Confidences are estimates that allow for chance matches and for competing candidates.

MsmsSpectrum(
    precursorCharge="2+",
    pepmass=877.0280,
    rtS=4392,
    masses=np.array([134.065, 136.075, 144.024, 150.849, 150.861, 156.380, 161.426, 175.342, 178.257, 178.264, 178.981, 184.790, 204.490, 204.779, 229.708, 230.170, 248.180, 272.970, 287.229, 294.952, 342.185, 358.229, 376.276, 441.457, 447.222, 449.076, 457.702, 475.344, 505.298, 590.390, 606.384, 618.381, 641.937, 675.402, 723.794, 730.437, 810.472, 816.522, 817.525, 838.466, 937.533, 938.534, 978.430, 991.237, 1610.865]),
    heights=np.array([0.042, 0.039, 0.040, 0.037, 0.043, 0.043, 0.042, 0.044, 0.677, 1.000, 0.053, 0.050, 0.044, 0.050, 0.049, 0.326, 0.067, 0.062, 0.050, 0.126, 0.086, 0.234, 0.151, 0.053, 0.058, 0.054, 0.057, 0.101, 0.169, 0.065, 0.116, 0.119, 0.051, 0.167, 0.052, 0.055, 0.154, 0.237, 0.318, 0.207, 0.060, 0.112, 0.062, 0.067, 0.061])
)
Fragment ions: 230.170 is intact tag; 816.522 is y5; 358.229 is b1; 838.466 is b5; 505.298 is b2; 675.402 is b4; 810.472 is a5; 376.276 is y1; 618.381 is b3; 606.384 is y3; 475.344 is y2; 342.185 is int(PIM); 590.390 is a3; 937.533 is b6; 136.075 is Imm-Y
Peptide: [TMT6plex]-QFLGYVPIMVK[TMT6plex]
Confidence: very strong, 99%
Modified residues: a TMT 6/10/11-plex tag on the N-terminus and a TMT 6/10/11-plex tag on K11 | Formula: C79[13C]8H139N15[15N]2O18S | Precursor error: +0.0 ppm | Explained intensity: 39% | Backbone bonds with an ion: 9 of 10 | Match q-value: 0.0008 | Protein: DNA-directed RNA polymerase subunit beta (Polr1b, A0A8C2M4S2) | Residues: 132-142 | Species: Cricetulus griseus | Neutral mass: 1752.041 Da | Residues the ladder does not order: P7-I8

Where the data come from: Derived from Cricetulus griseus. Sample details: tmt channels: CHO-K1-IgG cells, CHL-YN-IgG cells, lung tissue (triplicates); fraction: 23. For digestion, trypsin was used. For these measurements the instrument was Orbitrap Fusion Lumos and fragmentation was done by HCD.